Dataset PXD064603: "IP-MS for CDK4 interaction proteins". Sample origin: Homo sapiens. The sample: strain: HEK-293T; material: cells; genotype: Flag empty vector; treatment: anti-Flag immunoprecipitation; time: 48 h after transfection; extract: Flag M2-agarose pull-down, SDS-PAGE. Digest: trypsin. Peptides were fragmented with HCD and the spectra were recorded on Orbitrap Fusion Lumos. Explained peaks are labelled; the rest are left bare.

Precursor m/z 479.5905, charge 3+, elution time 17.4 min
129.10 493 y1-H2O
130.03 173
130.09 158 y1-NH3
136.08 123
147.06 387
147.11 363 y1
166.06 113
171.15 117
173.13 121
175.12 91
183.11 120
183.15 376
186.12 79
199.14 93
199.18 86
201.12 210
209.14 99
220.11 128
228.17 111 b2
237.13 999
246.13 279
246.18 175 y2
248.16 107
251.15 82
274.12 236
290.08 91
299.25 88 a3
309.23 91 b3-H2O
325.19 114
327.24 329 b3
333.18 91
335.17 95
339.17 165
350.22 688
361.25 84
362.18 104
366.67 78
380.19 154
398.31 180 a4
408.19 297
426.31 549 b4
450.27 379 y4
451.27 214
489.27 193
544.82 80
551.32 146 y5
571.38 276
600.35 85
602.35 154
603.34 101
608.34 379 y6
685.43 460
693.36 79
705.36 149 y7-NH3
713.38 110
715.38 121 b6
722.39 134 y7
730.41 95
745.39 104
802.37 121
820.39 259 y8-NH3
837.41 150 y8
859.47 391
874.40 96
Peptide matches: {"KVVVC[Propionamide]DNGTGFVK": "90%"}
Modified residues: propionamide on C5; Calculated monoisotopic mass: 1435.7493 Da; Precursor error: +0.2 ppm; Bond coverage: 10 of 12; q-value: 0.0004; From protein: Actin-related protein 2 (ACTR2, P61160); Residues: 7-19; Precursor neutral mass: 1435.750 Da; Order taken from the database: K1-V2, G10-F11